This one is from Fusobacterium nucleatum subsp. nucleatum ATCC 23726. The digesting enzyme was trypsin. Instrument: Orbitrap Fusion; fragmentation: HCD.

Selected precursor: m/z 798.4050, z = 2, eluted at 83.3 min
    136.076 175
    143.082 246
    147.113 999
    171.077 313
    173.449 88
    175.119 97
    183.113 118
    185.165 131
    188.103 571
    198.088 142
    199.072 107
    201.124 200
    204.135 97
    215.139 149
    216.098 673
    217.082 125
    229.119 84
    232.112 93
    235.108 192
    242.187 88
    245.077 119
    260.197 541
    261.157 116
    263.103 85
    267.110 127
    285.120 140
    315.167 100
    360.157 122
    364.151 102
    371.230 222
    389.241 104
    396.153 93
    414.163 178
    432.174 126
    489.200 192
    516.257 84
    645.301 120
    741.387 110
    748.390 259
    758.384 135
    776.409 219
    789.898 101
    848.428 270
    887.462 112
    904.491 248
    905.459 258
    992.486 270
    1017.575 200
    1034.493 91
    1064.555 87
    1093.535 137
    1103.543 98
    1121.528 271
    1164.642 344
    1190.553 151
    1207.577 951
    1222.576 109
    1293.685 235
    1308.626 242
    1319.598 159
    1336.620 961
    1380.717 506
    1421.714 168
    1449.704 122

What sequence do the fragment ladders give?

The precursor sits at m/z 798.4050 with charge 2+, so the neutral mass is 1594.795 Da.

y series from the C-terminal end, starting value H2O + H+ (19.018):
y1 147.113: +128.095 = K
y2 260.197: +113.084 = L/I
y3 389.241: +129.044 = E
y 748.390: +359.149 = unidentified residues
y 904.491: +156.101 = R
y 1017.575: +113.084 = L/I
y 1164.642: +147.067 = F
y 1293.685: +129.043 = E
y 1380.717: +87.032 = S
From the final y ion to the full peptide (MH+): 215.09 = tentatively N + T, or Q + S, order unknown

The b-ion series, read from the N-terminus, with a start of 1.007 (one proton):
b2 216.098: +215.091 = tentatively N + T, or Q + S, order unknown
b4 432.174: +216.076 = tentatively D + T, or E + S, order unknown
b 848.428: +416.254 = unidentified residues
b 1207.577: +359.149 = unidentified residues
b 1336.620: +129.043 = E
b 1449.704: +113.084 = L/I
How far from the last b ion to MH+ minus water? 128.09 = K

That gives {215.091}SEFLR{359.149}ELK; these steps do not settle the rest. L = Leu or Ile.

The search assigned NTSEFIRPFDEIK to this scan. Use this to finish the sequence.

- NT: calculated 215.091, observed 215.091
- PFD: calculated 359.148, observed 359.149
The peptide's calculated mass is 1594.799 Da.

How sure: 99%
Marked peaks: 147.11 [y1], 188.10 [a2], 198.09 [b2-H2O], 199.07 [b2-NH3], 216.10 [b2], 217.08 [internal-SE], 235.11 [internal-FD-CO], 242.19 [y2-H2O], 245.08 [internal-DE], 260.20 [y2], 263.10 [internal-FD], 285.12 [b3-H2O], 360.16 [internal-PFD], 364.15 [internal-SEF], 371.23 [y3-H2O], 389.24 [y3], 414.16 [b4-H2O], 432.17 [b4], 489.20 [internal-PFDE], 516.26 [internal-RPFD], 741.39 [y12 2+], 748.39 [y6], 789.90 [prec-NH3 2+], 848.43 [b7], 887.46 [y7-NH3], 904.49 [y7], 1017.58 [y8], 1164.64 [y9], 1190.55 [b10-NH3], 1207.58 [b10], 1293.69 [y10], 1308.63 [a11], 1319.60 [b11-NH3], 1336.62 [b11], 1380.72 [y11], 1421.71 [a12], 1449.70 [b12]